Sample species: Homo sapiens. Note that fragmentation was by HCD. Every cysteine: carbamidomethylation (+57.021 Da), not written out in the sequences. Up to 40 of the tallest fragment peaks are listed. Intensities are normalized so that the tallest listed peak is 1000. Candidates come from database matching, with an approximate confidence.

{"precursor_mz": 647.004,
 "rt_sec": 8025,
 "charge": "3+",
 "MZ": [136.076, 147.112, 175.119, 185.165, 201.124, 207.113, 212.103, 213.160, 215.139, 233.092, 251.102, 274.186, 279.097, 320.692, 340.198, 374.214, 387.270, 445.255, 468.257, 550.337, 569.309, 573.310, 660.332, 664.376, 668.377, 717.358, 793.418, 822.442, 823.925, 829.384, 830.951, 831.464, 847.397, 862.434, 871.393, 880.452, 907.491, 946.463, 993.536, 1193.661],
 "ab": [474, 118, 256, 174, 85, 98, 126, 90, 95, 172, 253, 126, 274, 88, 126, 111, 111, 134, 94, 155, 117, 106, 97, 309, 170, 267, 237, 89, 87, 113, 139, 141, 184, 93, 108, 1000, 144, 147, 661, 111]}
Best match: YDPNKQTVISENYLVR (firm)
Chemical formula: C86H135N23O28 | Calculated monoisotopic mass: 1937.9847 Da | Intensity explained: 75% | Source protein: Dedicator of cytokinesis protein 2 (DOCK2, Q92608) | Location: 245-260 | Species: Homo sapiens | Observed mass: 1937.990 Da | Order not fixed by the main ion series: Y1-D2, P3-Q6
Ions assigned: y7 = 880.452; y8 = 993.536; immonium Y = 136.076; y5 = 664.376; b2 = 279.097; y1 = 175.119; a2 = 251.102; y6 = 793.418; b7 = 847.397; internal VI-CO = 185.165; internal PNKQTV = 668.377; y4 = 550.337; b8 = 946.463; y14²⁺ = 830.951; y2 = 274.186; internal PN = 212.103; internal PNK = 340.198; b7-H2O = 829.384; y10 = 1193.661; y3 = 387.270; internal PNKQ = 468.257; y7-H2O = 862.434; internal VI = 213.160; y14-NH3²⁺ = 822.442; internal TV = 201.124